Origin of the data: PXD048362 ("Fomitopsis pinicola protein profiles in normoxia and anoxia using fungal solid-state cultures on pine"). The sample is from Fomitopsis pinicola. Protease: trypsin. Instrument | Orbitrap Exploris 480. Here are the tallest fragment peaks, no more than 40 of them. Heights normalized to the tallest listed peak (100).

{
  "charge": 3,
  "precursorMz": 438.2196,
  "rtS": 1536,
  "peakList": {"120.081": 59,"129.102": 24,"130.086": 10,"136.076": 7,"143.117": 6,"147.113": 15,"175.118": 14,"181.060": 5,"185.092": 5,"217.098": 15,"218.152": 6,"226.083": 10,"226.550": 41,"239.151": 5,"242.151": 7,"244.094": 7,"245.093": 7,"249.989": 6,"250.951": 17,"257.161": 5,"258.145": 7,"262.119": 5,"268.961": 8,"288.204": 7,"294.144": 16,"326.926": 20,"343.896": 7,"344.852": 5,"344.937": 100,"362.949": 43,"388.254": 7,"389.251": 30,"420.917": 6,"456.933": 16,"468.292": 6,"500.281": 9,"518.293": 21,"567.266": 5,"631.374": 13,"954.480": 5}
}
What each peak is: 147.113 (y1); 218.152 (y2); 468.292 (y4); 954.480 (y8); 262.119 (b2); 129.102 (y1-H2O); 130.086 (y1-NH3); 245.093 (b2-NH3); 120.081 (imm(F))
Interpretation: FNPDSFHHLAK
How sure: 99%
PTMs: none
Monoisotopic mass: 1311.6360 Da
Explained intensity: 23%
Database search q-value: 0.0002
Source protein: Carbonic anhydrase (FOMPIDRAFT_1125160, S8E6G8)
Residues: 26-36
Observed mass: 1311.637 Da
Order not fixed by the main ion series: F1-N2, D4-H7, H8-L9